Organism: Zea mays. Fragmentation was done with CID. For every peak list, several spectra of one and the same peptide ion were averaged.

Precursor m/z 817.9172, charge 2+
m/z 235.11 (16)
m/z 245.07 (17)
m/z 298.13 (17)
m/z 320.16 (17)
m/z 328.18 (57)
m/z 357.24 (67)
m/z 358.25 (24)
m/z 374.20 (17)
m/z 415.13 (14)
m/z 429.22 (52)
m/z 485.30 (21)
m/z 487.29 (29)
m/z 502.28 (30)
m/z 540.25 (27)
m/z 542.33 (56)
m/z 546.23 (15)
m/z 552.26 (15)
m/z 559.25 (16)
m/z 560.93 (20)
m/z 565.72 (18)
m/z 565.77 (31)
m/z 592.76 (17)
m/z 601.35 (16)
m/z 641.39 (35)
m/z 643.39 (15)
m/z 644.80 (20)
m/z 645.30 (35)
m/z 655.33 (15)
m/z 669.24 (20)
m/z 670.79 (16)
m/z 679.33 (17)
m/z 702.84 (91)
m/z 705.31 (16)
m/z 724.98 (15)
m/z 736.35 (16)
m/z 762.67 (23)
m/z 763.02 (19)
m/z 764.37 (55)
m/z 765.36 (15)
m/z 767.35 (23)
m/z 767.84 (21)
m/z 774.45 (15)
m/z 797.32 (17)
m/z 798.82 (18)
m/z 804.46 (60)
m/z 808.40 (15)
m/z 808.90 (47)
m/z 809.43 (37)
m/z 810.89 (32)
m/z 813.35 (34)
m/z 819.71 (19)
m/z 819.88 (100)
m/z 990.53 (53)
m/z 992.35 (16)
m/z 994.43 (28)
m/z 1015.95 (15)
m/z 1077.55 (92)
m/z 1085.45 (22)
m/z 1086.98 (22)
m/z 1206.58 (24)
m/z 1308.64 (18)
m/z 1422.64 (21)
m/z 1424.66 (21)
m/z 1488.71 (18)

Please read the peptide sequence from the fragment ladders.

Neutral mass 1633.820 Da (precursor m/z 817.9172, 2+).

Series: y; read from: C-terminus; start: water plus a proton (19.018):
y(n) 357.24: +338.22 = an open gap
y(n) 485.30: +128.06 = Q
y(n) 542.33: +57.03 = G
y(n) 641.39: +99.06 = V
y(n) 804.46: +163.07 = Y
y(n) 990.53: +186.07 = maybe W, or A + D, or E + G; order not shown
y(n) 1077.55: +87.02 = S
y(n) 1206.58: +129.03 = E
y(n) 1422.64: +216.06 = maybe D + T, or E + S; order not shown
Final y -> MH+: 212.19 = an open gap

b ions in order from the N-terminus, measured from a proton (1.007):
b(n) 328.18: +327.17 = an open gap
b(n) 429.22: +101.04 = T
b(n) 645.30: +216.08 = maybe C + L/I, or D + T, or E + S; order not shown
b(n) 994.43: +349.13 = maybe W + Y; order not shown
b(n) 1488.71: +494.28 = an open gap
Going from the last b ion to the whole peptide (MH+ minus water): 128.11 = K

Joining the ladders at b 328.18 and y 1422.64: 114.99 = D
Joining the ladders at b 1488.71 and y 357.24: 210.12 = an open gap

The steps fix [212.19]DTES[186.07]YVGQ[210.12]K, where a mass stands for residues that they leave open.

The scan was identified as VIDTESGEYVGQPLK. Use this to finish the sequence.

VI accounts for the 212.19 gap (calc. 212.152).
GE accounts for the 186.07 gap (calc. 186.064).
PL accounts for the 210.12 gap (calc. 210.137).
Its calculated mass is 1633.820 Da, and the precursor gives 1633.820.

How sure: confident, 99%
Peak identities:
1077.55: y(10)
702.84: y(13)-18^2+
357.24: y(3)
804.46: y(7)
328.18: b(3)
542.33: y(5)
990.53: y(9)
429.22: b(4)
808.90: precursor-18^2+
641.39: y(6)
645.30: b(6)
813.35: b(8)-18
994.43: b(9)
540.25: b(5)-18
1206.58: y(11)
358.25: y(3) isotope
1422.64: y(13)
485.30: y(4)
1488.71: b(14)
320.16: int YVG